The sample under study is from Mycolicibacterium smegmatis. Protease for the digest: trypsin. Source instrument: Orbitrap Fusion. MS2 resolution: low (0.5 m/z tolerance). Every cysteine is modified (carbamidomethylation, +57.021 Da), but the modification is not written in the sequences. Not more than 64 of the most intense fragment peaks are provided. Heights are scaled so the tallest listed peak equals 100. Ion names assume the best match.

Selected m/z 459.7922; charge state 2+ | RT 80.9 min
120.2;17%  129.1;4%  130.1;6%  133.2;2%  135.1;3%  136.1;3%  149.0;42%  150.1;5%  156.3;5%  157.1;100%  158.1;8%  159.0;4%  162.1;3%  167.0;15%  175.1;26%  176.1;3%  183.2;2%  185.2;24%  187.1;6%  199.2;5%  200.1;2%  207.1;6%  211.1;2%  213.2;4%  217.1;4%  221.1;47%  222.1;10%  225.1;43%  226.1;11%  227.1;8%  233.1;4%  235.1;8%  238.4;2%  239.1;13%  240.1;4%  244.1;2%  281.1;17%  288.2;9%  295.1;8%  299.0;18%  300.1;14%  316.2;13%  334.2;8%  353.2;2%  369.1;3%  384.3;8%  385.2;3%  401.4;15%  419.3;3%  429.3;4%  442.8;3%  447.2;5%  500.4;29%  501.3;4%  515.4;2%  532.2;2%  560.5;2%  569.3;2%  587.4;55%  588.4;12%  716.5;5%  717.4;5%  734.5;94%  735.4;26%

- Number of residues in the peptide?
  The peptide has 8 residues.

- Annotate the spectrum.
  y1 +R (175.1) | y2 +L (288.2) | y3 +L (401.4) | y4 +V (500.4) | y5 +S (587.4) | y6 +F (734.5) | b2 +AI (185.2) | b4 +FS (419.3) | y3-NH3 (384.3) | y5-H2O (569.3) | y6-NH3 (717.4) | b2-H2O (167.0) | a2 (157.1) | imm(F) (120.2) | y4+i (501.3) | y5+i (588.4) | y6+i (735.4)

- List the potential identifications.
  1. AIFSVLLR (0.99)

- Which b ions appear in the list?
  b2 and b4.

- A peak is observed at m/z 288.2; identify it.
  That's y2 at m/z 288.2, in other words the last 2 residues (LR), charge 1+.

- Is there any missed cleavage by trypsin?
  There are none.

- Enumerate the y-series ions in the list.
  y1, y2, y3, y4, y5 and y6.